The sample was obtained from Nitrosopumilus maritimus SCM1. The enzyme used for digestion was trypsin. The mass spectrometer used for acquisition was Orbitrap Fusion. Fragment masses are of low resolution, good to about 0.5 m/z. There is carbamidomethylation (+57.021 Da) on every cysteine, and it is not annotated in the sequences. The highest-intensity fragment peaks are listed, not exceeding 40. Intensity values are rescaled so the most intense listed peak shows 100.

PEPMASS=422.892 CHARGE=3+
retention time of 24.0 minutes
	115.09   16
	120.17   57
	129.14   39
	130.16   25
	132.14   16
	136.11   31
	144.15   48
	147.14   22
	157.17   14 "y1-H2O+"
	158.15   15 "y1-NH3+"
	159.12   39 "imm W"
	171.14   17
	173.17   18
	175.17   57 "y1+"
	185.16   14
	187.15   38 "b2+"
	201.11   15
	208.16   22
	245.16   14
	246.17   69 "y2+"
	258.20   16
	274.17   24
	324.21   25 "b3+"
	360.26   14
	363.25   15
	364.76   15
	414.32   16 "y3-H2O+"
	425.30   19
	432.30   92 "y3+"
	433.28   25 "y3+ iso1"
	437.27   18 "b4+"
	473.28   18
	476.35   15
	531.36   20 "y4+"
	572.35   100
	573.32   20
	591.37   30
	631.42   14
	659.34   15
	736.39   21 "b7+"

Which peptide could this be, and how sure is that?
GEHLVEAVWAR - very high

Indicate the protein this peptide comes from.
Glycosyl transferase family 2 (Nmar_0595, A9A362), residues 258 to 268.

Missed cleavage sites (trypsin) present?
No.